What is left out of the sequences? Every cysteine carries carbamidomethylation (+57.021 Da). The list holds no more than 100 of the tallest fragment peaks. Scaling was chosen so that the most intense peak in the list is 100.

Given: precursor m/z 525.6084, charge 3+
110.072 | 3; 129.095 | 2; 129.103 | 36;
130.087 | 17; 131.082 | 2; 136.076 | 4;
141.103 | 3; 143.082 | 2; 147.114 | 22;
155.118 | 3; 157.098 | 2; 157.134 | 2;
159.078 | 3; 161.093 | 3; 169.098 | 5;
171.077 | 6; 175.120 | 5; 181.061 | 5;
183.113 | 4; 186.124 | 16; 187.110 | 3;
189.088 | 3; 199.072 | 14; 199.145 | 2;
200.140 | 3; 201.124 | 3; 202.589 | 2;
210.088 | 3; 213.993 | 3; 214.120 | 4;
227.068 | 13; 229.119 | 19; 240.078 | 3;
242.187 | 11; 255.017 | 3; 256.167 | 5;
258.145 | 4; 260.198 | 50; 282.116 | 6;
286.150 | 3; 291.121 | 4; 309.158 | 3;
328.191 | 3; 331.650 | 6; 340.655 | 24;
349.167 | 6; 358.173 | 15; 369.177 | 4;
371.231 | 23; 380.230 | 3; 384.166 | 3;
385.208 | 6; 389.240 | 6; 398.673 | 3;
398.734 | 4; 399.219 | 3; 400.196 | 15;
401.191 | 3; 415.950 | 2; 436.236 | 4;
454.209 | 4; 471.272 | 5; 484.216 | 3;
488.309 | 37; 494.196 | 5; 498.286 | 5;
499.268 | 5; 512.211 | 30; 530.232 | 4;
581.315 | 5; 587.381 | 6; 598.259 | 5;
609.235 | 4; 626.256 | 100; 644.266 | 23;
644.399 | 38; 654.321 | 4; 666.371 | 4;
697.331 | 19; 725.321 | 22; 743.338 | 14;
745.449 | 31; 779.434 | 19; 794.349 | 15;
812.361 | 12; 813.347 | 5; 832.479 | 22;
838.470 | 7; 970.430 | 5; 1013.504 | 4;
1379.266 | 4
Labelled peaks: y_1-H2O 129.10; y_1-NH3 130.09; internal-TG-CO 131.08; y_1 147.11; internal-GV 157.10; internal-TG 159.08; internal-ST-CO 161.09; internal-VS-H2O 169.10; internal-ST-H2O 171.08; internal-NV-CO 186.12; internal-VS 187.11; internal-ST 189.09; internal-VV 199.15; internal-VE-CO 201.12; internal-NV 214.12; b_2-H2O 227.07; internal-VE 229.12; y_2-H2O 242.19; internal-GVV 256.17; internal-TGV 258.15; y_2 260.20; internal-ER 286.15; internal-VVE 328.19; y_3-H2O 371.23; internal-GVVE 385.21; y_3 389.24; internal-ERN 400.20; y_4 488.31; b_4-H2O 512.21; y_5 587.38; b_5-H2O 626.26; b_5 644.27; y_6 644.40; b_6-H2O 725.32; b_6 743.34; y_7 745.45; b_7-H2O 812.36; b_7-NH3 813.35; y_8 832.48; b_9-H2O 970.43
Candidate peptides:
1) EDERNVSTGVVELK (prob. 0.99)
Modified residues: none; Precursor mass error: +5.5 ppm; Bond coverage: 9 of 13; Taxon: Homo sapiens

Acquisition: The sample originates from Homo sapiens. Fragmented by HCD.